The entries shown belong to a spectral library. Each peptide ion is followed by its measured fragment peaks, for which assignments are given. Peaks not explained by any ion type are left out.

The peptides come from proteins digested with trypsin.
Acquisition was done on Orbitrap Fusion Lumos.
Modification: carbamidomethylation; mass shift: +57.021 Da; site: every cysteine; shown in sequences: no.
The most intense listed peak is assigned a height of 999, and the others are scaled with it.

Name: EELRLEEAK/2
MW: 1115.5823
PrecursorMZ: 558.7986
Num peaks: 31
102.055 47 a1
129.102 191 y1-H2O
130.086 103 y1-NH3
147.113 175 y1
200.138 34 y2-H2O
201.123 28 y2-NH3
218.149 217 y2
231.097 25 a2
241.082 17 b2-H2O
259.092 27 b2
329.182 39 y3-H2O
347.191 26 y3
476.236 15 y4
494.278 30 y8^2
510.265 22 b4-H2O
528.276 30 b4
589.319 17 y5
623.354 25 b5-H2O
641.360 47 b5
728.391 33 y6-NH3
742.406 23 a6
752.389 48 b6-H2O
770.404 112 b6
858.504 129 y7
871.451 110 a7
881.436 58 b7-H2O
882.428 32 b7-NH3
899.444 416 b7
942.489 59 a8
970.481 189 b8
1116.587 999 parent
P(correct): 99%